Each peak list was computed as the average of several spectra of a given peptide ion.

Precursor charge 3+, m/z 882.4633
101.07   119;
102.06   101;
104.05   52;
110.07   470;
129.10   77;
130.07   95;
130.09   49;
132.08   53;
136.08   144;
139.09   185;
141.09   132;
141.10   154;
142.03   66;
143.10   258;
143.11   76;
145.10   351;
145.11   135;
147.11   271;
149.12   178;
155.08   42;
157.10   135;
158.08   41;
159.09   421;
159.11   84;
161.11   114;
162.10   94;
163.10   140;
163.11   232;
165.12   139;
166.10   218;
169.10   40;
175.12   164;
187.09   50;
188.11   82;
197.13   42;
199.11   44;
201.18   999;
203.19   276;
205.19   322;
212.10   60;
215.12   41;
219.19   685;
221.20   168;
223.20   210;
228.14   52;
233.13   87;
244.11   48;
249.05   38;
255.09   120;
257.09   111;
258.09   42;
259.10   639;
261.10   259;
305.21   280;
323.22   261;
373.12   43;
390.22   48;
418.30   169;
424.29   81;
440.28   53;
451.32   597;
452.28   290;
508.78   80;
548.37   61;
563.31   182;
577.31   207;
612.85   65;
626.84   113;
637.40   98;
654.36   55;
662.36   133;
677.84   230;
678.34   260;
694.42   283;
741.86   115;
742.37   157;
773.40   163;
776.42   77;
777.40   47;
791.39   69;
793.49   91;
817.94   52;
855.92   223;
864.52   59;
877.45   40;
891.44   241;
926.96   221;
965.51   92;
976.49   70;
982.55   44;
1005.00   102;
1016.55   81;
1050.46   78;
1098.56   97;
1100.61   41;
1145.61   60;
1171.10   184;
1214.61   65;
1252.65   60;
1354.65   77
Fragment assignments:
- 451.32: y1
- 159.09: Imm-W
- 452.28: b1
- 694.42: y3
- 305.21: tag ion
- 678.34: b8++ isotope
- 891.44: b12++
- 677.84: b8++
- 855.92: b11++
- 926.96: b13++
- 742.37: b9++ isotope
- 101.07: Imm-Q
- 741.86: b9++
- 1005.00: b15++
- 102.06: Imm-E
- 637.40: y2
- 965.51: b5-NH3
- 793.49: y4
- 424.29: a1
- 1354.65: b8
- 976.49: b14++
- 791.39: b10++
- 864.52: y5
- 228.14: int. AVG
- 982.55: b5
- 373.12: int. PC[Carbamidomethyl]D
Possible identities:
1. [iTRAQ8plex]-FSTWRPC[Carbamidomethyl]DQVEAAVGWK[iTRAQ8plex], 99%
PTMs: an iTRAQ 8-plex tag on the N-terminus, carbamidomethylation on C7 and an iTRAQ 8-plex tag on K17; Monoisotopic mass: 2644.3682 Da; Share of listed intensity explained: 29%; Cleavages seen: 11 of 16; Protein match: Transketolase 2 (tktB, P33570); Location: 487-503

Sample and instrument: The sample derives from Escherichia coli. The data were collected using HCD fragmentation.